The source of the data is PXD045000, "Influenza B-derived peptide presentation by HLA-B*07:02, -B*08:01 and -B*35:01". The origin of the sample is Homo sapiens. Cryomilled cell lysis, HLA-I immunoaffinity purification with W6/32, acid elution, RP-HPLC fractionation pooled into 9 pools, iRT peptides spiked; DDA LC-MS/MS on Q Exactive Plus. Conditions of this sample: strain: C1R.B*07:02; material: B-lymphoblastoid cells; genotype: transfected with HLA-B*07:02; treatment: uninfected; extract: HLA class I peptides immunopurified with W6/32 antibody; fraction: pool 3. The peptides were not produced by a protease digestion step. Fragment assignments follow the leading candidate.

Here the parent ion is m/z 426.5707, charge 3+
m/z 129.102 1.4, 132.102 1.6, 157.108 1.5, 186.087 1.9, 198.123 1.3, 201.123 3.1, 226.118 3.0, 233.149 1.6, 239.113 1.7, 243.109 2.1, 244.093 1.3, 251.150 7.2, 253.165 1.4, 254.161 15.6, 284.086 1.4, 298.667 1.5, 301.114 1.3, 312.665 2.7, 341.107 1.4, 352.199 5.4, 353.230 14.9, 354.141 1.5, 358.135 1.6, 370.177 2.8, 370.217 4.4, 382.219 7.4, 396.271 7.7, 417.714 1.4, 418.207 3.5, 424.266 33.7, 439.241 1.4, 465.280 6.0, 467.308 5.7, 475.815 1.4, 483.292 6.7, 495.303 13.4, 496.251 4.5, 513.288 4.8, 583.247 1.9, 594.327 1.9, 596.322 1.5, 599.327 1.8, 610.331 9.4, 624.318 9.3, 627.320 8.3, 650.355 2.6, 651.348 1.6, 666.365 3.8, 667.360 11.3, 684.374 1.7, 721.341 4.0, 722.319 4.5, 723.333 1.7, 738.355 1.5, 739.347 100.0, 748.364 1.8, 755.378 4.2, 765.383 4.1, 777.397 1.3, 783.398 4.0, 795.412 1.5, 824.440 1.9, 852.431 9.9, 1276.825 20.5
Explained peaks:
132.102	y1
233.149	y2
483.292	y4
783.398	y7
254.161	b2
353.230	b3
424.266	b4
495.303	b5
610.331	b6
795.412	b8
352.199	y3-18
465.280	y4-18
594.327	y5-17
651.348	y6-17
765.383	y7-18
777.397	b8-18
396.271	a4
467.308	a5
244.093	ADG internal
301.114	DGQ internal
Candidate sequences:
  RPVAADGQLHTL (0.99)
Formula: C55H92N18O17; Calculated mass: 1276.6888 Da; Cleavages seen: 8 of 11; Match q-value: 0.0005; Species: Homo sapiens; Measured neutral mass: 1276.690 Da